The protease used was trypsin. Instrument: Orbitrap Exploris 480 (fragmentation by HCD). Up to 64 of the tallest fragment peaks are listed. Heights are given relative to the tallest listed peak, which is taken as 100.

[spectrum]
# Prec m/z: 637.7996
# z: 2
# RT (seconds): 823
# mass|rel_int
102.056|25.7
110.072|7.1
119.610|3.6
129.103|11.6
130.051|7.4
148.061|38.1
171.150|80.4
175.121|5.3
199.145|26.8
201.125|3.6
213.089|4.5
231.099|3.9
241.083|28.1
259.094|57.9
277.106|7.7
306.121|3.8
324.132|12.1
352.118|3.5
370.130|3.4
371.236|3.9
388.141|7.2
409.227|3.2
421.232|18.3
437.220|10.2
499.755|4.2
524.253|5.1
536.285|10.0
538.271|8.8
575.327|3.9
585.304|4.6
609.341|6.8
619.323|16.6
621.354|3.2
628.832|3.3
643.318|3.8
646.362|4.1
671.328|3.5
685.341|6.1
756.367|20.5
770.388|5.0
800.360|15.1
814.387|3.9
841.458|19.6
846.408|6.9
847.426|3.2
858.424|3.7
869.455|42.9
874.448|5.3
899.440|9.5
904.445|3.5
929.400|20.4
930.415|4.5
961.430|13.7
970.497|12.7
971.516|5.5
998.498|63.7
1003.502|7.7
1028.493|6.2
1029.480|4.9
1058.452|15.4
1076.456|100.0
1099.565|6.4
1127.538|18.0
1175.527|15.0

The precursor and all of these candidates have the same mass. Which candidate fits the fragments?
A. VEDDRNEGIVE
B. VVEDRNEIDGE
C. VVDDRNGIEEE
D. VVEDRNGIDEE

Selected: C, VVDDRNGIEEE. Matched b and y fragment ions: 3 for A, 5 for B, 13 for C and 9 for D.

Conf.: confident
Assignments: 1076.456 is y9, 171.150 is a2, 998.498 is b9, 259.094 is y2-H2O, 869.455 is b8, 148.061 is y1, 199.145 is b2, 102.056 is E immonium, 756.367 is b7, 841.458 is a8, 1127.538 is b10, 1058.452 is y9-H2O, 1175.527 is y10, 961.430 is y8, 970.497 is a9, 277.106 is y2, 130.051 is y1-H2O, 388.141 is y3-H2O, 846.408 is y7, 585.304 is b5, 499.755 is b9 2+